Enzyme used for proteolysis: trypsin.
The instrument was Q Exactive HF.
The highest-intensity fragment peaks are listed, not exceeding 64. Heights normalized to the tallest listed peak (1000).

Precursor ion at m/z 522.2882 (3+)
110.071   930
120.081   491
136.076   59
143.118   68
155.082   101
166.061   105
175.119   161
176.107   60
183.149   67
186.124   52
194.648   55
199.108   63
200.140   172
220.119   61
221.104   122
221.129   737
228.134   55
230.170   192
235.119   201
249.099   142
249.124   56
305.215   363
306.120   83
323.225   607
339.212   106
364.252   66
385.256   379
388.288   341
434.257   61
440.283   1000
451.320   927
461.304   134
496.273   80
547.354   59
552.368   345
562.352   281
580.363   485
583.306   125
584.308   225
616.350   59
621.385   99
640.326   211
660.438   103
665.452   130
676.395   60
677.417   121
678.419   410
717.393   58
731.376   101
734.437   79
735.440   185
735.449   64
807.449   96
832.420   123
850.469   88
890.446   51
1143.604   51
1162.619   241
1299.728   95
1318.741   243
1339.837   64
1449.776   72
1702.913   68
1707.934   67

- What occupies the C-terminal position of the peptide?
  The residue is lysine (K).

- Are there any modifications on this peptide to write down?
  Yes, a TMTpro tag on the N-terminus and a TMTpro tag on K8.

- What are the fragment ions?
  451.320 [y1], 580.363 [y2], 677.417 [y3], 339.212 [y3++], 734.437 [y4], 562.352 [y2-H2O], 120.081 [imm(F)], 136.076 [imm(Y)], 305.215 [tag ion]

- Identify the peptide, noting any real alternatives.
  [TMTpro]-TFYDGPEK[TMTpro] 95%

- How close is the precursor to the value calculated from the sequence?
  By calculation the m/z is 522.2883, which means an error of -0.1 ppm.